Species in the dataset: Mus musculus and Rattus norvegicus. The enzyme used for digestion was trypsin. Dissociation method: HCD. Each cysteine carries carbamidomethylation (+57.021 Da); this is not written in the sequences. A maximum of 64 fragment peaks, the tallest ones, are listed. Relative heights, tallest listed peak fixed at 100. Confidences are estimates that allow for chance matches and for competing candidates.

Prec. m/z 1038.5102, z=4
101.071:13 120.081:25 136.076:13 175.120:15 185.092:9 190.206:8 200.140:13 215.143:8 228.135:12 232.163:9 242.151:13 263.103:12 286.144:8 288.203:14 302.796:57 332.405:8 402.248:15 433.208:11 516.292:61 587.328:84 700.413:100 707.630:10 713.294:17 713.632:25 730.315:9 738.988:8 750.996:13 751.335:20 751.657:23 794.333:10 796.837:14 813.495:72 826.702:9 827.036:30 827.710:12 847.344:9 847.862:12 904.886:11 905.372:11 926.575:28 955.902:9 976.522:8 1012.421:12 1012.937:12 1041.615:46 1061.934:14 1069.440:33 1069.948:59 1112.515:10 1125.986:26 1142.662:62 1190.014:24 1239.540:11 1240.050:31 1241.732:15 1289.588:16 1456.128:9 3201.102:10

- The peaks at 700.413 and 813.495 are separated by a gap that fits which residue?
  The spacing comes out at 113.082. That corresponds to leucine or isoleucine (L/I), residue mass 113.084.

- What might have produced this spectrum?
  - SPNKEIYCHMTCATDTNNIQVVFDAVTDIIIANNLR, confident

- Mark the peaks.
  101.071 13 imm. Q
120.081 25 imm. F
136.076 13 imm. Y
175.120 15 y1
185.092 9 b2
190.206 8 ?
200.140 13 internal NI-CO
215.143 8 ?
228.135 12 internal NI
232.163 9 ?
242.151 13 internal IQ
263.103 12 internal FD
286.144 8 ?
288.203 14 y2
302.796 57 ?
332.405 8 ?
402.248 15 y3
433.208 11 internal VFDA
516.292 61 y4
587.328 84 y5
700.413 100 y6
707.630 10 ?
713.294 17 b18³⁺
713.632 25 b18³⁺ 13C
730.315 9 ?
738.988 8 ?
750.996 13 b19³⁺
751.335 20 b19³⁺ 13C
751.657 23 ?
794.333 10 ?
796.837 14 b13²⁺
813.495 72 y7
826.702 9 b21³⁺
827.036 30 ?
827.710 12 ?
847.344 9 ?
847.862 12 ?
904.886 11 b15²⁺
905.372 11 ?
926.575 28 y8
955.902 9 ?
976.522 8 ?
1012.421 12 b17²⁺
1012.937 12 ?
1041.615 46 y9
1061.934 14 ?
1069.440 33 b18²⁺
1069.948 59 b18²⁺ 13C
1112.515 10 ?
1125.986 26 b19²⁺
1142.662 62 y10
1190.014 24 b20²⁺
1239.540 11 b21²⁺
1240.050 31 b21²⁺ 13C
1241.732 15 y11
1289.588 16 ?
1456.128 9 ?
3201.102 10 ?

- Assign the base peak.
  At m/z 700.413 the ion is y6, which denotes the last 6 residues (IANNLR), charge 1+.

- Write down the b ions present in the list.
  b2, b13, b15, b17, b18, b19, b20 and b21.